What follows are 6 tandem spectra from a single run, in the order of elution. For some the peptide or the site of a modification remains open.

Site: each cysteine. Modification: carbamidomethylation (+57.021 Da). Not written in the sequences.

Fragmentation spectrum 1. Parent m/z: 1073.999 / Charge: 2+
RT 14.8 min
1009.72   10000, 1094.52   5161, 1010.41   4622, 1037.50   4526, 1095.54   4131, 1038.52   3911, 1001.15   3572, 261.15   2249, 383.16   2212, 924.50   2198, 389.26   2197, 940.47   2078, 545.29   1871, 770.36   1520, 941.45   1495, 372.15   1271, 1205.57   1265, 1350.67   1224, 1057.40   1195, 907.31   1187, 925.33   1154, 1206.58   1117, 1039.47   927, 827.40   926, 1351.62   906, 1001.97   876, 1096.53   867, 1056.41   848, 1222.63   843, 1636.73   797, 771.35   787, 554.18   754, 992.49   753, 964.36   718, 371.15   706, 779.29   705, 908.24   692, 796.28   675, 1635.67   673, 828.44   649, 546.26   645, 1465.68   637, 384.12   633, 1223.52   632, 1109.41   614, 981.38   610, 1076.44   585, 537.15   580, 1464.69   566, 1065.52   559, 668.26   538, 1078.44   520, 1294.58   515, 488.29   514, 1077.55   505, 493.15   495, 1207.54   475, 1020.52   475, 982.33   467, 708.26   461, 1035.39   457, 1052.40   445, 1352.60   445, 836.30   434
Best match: TTEGLNCSFVLEM[Oxidation]VNNFR (70%); or none of these (30%)
Assignments: 371.15 = b4-18, 372.15 = b4-17, 389.26 = b4, 779.29 = y6-17, 796.28 = y6, 992.49 = b9-18, 1010.41 = b9, 1020.52 = y8-18, 1038.52 = y8, 1039.47 = y8+i, 1109.41 = b10, 1205.57 = b11-17, 1206.58 = b11-17+i, 1222.63 = b11, 1223.52 = b11+i, 1351.62 = b12, 1352.60 = b12+i

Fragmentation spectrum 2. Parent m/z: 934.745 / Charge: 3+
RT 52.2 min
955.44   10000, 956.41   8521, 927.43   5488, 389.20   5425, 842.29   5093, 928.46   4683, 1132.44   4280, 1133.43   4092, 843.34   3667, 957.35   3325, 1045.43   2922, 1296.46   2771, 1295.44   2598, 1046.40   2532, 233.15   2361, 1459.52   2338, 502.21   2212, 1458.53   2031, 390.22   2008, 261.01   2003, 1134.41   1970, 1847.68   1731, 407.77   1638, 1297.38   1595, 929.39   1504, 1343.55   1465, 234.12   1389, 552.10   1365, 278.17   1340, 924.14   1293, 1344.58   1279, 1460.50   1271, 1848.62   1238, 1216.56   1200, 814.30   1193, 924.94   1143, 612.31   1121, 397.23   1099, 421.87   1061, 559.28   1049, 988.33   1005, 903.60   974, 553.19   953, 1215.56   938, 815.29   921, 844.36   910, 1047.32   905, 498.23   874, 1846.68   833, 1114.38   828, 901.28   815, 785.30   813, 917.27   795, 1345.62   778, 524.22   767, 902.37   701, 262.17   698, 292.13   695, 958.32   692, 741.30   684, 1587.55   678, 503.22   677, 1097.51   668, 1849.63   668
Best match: unidentified

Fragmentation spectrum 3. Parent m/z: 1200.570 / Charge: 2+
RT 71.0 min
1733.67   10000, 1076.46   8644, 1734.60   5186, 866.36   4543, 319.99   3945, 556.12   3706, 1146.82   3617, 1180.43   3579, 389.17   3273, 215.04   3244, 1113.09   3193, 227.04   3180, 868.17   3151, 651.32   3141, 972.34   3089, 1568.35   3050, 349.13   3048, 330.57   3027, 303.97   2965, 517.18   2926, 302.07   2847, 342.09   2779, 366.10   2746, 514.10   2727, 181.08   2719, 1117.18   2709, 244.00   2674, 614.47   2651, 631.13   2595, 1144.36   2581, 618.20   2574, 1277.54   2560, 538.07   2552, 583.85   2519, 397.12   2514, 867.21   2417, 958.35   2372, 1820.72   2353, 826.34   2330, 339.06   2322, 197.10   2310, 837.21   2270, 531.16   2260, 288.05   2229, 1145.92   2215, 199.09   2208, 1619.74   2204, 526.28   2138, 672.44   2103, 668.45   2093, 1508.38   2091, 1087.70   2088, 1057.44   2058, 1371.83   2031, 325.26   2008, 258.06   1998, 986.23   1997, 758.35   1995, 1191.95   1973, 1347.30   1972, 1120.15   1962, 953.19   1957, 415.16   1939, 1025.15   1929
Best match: not identified

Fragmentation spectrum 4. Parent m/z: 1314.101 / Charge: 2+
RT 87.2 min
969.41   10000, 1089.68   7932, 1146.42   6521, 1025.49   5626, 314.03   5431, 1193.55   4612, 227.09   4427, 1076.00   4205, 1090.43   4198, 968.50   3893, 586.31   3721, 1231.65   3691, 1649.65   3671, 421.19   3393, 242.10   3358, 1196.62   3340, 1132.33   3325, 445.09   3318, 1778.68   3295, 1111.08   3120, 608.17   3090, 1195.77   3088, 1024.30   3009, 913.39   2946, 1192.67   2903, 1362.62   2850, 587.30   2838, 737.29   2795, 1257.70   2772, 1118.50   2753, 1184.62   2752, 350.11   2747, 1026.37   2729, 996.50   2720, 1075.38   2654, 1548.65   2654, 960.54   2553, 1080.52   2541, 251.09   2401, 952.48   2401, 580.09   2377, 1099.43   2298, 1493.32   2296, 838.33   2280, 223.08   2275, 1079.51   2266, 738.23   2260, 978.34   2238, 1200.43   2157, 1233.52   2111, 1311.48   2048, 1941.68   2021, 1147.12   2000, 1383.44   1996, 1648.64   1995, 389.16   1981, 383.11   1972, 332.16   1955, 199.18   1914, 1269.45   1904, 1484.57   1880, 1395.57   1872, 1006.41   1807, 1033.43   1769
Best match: unidentified

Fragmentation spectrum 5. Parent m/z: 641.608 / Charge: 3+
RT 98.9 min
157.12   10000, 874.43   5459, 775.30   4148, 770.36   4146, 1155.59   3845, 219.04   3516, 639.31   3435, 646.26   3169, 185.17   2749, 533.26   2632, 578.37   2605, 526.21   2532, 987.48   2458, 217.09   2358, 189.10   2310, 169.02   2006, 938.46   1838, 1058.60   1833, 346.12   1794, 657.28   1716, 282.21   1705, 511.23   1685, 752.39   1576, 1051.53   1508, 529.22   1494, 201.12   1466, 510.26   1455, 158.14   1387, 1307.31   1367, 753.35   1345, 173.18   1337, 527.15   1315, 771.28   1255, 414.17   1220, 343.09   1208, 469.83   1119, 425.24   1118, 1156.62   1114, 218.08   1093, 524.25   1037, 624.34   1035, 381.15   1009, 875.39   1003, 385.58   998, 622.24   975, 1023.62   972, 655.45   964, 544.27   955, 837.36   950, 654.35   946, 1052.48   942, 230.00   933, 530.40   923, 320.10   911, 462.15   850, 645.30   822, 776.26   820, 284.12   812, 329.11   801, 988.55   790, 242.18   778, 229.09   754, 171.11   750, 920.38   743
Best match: no confident match

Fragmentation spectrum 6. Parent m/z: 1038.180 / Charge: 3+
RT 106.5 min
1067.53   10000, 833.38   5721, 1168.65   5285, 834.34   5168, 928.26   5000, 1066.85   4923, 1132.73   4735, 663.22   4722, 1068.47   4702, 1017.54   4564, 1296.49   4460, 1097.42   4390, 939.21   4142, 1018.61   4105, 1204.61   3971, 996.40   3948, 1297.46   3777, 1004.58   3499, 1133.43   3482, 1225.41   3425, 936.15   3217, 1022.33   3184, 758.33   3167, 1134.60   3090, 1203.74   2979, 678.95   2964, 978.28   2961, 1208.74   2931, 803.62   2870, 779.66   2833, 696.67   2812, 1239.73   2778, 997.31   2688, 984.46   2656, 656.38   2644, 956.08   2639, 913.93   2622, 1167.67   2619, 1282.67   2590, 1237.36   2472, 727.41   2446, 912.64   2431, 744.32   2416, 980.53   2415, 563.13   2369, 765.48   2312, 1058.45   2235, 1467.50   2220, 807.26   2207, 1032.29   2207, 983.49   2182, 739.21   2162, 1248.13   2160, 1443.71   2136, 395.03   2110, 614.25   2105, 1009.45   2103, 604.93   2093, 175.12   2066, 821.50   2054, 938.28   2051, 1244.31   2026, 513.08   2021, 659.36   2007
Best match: no reliable match

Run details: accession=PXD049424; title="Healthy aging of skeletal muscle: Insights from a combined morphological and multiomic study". Source species: Homo sapiens. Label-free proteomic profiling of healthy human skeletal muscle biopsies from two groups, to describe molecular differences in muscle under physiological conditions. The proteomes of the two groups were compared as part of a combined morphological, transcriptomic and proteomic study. Sample conditions: material: skeletal muscle biopsy; clinical group: healthy (no neuromuscular disorder); extract: whole tissue protein lysate, tryptic digest. Digestion of the proteins employed trypsin. Recorded with HCD fragmentation (instrument: Orbitrap Fusion Lumos). Fragment masses are of low resolution, good to about 0.5 m/z.